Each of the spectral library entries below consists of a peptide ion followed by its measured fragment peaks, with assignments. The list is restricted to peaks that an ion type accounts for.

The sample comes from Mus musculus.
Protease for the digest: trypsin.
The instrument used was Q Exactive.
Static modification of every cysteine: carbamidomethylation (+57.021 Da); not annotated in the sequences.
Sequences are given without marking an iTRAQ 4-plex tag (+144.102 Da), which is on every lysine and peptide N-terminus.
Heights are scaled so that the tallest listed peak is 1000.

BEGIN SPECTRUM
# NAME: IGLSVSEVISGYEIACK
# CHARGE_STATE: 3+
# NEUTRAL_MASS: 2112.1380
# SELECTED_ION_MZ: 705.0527
830.475: 1000 (b7)
522.284: 802 (y3)
291.215: 730 (y1)
451.246: 665 (y2)
929.545: 579 (b8)
136.076: 473 (Y immonium)
635.368: 433 (y4)
812.465: 361 (b7-18)
683.422: 271 (b6-18)
614.400: 267 (b5)
1071.527: 267 (y8)
764.411: 255 (y5)
515.332: 252 (b4)
428.299: 241 (b3)
701.433: 232 (b6)
596.390: 215 (b5-18)
984.496: 198 (y7)
497.321: 181 (b4-18)
145.108: 122 (cleaved tag)
891.454: 114 (y15-17(2+))
293.113: 109 (int(YE))
927.471: 108 (y6)
400.304: 104 (a3)
102.055: 102 (E immonium)
1042.628: 101 (b9)
END SPECTRUM
Match confidence: 99%

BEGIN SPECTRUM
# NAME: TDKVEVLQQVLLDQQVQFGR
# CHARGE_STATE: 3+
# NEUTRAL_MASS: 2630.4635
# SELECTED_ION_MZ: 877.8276
431.250: 1000 (b5(2+))
480.784: 696 (b6(2+))
861.493: 550 (b5)
601.356: 495 (b8(2+))
862.447: 465 (y7)
960.561: 437 (b6)
537.326: 411 (b7(2+))
977.480: 380 (y8)
665.385: 372 (b9(2+))
1203.648: 362 (y10)
1090.563: 333 (y9)
1073.646: 271 (b7)
633.382: 195 (b3)
845.428: 189 (y7-17)
732.450: 186 (b4)
175.119: 178 (y1)
606.336: 151 (y5)
101.071: 150 (Q immonium)
379.209: 146 (y3)
507.268: 143 (y4)
1201.704: 136 (b8)
257.124: 126 (int(QQ))
1302.717: 126 (y11)
361.184: 125 (b2)
734.395: 121 (y6)
656.873: 112 (b9-17(2+))
232.140: 110 (y2)
145.109: 108 (cleaved tag)
228.134: 106 (int(QV))
366.728: 92 (b4(2+))
242.150: 89 (int(LQ))
END SPECTRUM
Match confidence: 99%

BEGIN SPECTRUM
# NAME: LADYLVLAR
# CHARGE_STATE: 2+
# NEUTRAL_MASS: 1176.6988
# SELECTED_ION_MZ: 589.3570
920.521: 1000 (y8)
734.456: 919 (y6)
175.119: 622 (y1)
444.258: 590 (b3)
145.108: 480 (cleaved tag)
720.405: 421 (b5)
607.322: 336 (b4)
849.483: 290 (y7)
258.193: 220 (b1)
136.076: 196 (Y immonium)
819.475: 178 (b6)
571.393: 165 (y5)
463.219: 158 (int(ADYL))
230.198: 146 (a1)
229.129: 126 (y2-17)
342.213: 123 (y3-17)
458.309: 122 (y4)
158.092: 112 (y1-17)
350.134: 108 (int(ADY))
359.240: 101 (y3)
246.156: 99 (y2)
579.327: 98 (a4)
277.155: 78 (int(YL))
392.182: 69 (int(DYL))
END SPECTRUM
Match confidence: 99%

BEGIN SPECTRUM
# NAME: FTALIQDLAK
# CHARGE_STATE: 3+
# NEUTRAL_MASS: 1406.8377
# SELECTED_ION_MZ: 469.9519
464.262: 1000 (b3)
362.252: 754 (y2)
577.346: 696 (b4)
291.214: 542 (y1)
120.081: 329 (F immonium)
475.336: 275 (y3)
145.108: 245 (cleaved tag)
590.363: 239 (y4)
549.352: 172 (a4)
701.395: 128 (y5-17)
446.251: 117 (b3-18)
393.225: 115 (b2)
436.267: 104 (a3)
244.093: 100 (int(QD))
101.071: 96 (Q immonium)
690.429: 80 (b5)
292.177: 76 (b1)
END SPECTRUM
Match confidence: 99%

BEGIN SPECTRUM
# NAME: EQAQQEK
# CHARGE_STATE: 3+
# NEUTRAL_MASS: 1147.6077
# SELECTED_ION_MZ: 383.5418
291.215: 1000 (y1)
402.211: 807 (b2)
473.247: 519 (b3)
402.247: 466 (y2-18)
531.289: 453 (y3-17)
274.152: 444 (b1)
420.257: 431 (y2)
145.109: 373 (cleaved tag)
101.071: 226 (Q immonium)
246.158: 190 (a1)
456.222: 119 (b3-17)
601.309: 110 (b4)
445.253: 107 (a3)
530.305: 105 (y3-18)
102.055: 100 (E immonium)
END SPECTRUM
Match confidence: 99%

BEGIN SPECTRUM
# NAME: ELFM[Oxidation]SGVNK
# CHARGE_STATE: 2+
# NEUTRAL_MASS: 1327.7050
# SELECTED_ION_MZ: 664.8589
145.108: 1000 (cleaved tag)
291.215: 982 (y1)
274.152: 451 (b1)
405.258: 435 (y2)
506.308: 420 (a3)
731.418: 395 (y6-64)
387.237: 333 (b2)
246.157: 330 (a1)
648.380: 322 (y5)
632.861: 310 (parent-64(2+))
878.486: 238 (y7-64)
561.349: 196 (y4)
534.306: 178 (b3)
991.568: 147 (y8-64)
617.341: 129 (b4-64)
END SPECTRUM
Match confidence: 99%